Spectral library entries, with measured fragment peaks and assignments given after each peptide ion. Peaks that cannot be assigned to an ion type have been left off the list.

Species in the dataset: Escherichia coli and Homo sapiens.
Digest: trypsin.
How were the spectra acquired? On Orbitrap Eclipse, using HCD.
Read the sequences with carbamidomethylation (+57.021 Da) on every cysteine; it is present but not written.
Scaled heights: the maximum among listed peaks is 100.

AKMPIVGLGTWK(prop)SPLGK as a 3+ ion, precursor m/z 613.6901
501.304 | 100 = y5
414.272 | 86 = y4
685.425 | 85 = y6
129.102 | 75 = y1-H2O
871.504 | 68 = y7
1029.574 | 58 = y9
200.139 | 52 = b2
204.134 | 49 = y2
331.180 | 39 = b3
159.092 | 39 = Imm-W
697.408 | 37 = b7
183.149 | 35 = int PI-CO
211.144 | 35 = int PI
1011.563 | 32 = y9-H2O
745.942 | 31 = y14-H2O++
1181.670 | 29 = y11-H2O
436.256 | 26 = y7++
506.286 | 24 = y9-H2O++
1280.737 | 23 = y12-H2O
640.386 | 22 = b6
541.318 | 21 = b5
310.213 | 19 = int PIV
288.137 | 19 = int TW
811.464 | 19 = y15-H2O++
972.552 | 18 = y8
313.169 | 18 = b3-H2O
1199.677 | 15 = y11
867.511 | 15 = b9
Posterior probability: 90%

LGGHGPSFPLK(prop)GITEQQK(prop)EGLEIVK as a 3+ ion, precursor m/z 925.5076
753.368 | 100 = b8
1457.783 | 70 = y12
971.577 | 69 = y8
658.413 | 65 = y6
963.504 | 64 = b10
787.455 | 63 = y7
1204.646 | 59 = b12
1147.624 | 55 = b11
359.265 | 54 = y3
147.112 | 54 = y1
1317.732 | 48 = b13
129.102 | 45 = y1-H2O
735.355 | 44 = b8-H2O
1356.733 | 43 = y11
246.181 | 41 = y2
1227.693 | 37 = y10
1627.888 | 36 = y14
488.308 | 36 = y4
1099.635 | 34 = y9
602.827 | 32 = b12++
Posterior probability: 90%